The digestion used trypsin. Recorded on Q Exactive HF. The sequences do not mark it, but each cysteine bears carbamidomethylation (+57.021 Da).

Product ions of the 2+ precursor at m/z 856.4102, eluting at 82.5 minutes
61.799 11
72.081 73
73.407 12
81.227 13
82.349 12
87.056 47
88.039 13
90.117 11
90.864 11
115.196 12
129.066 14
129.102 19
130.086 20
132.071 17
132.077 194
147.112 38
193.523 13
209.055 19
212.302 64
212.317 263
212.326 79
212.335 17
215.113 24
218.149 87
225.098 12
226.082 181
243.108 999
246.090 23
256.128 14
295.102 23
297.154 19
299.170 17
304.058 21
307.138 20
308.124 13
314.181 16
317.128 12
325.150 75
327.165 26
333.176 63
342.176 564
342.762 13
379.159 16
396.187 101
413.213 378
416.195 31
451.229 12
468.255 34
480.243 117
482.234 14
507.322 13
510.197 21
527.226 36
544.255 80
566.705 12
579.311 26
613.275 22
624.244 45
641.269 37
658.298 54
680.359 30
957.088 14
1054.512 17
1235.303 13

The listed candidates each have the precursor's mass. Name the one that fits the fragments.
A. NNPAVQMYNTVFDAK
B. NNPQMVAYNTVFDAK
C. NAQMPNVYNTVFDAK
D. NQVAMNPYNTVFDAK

D
Count the b and y ions that match: 6 for A, 6 for B, 6 for C and 12 for D.

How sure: almost certain
Fragment annotation:
ion	m/z
imm. V	72.08
a1	87.06
imm. D	88.04
y1-18	129.10
y1-17	130.09
y1	147.11
a2	215.11
y2	218.15
b2-18	225.10
b2-17	226.08
b2	243.11
int MN	246.09
int QVA	299.17
a3	314.18
int AMN	317.13
b3-17	325.15
y3	333.18
b3	342.18
int YNT	379.16
b4-17	396.19
b4	413.21
int VAMN	416.20
y4	480.24
b5-17	527.23
b5	544.26
y5	579.31
b6-17	641.27
b6	658.30
y6	680.36
y9	1054.51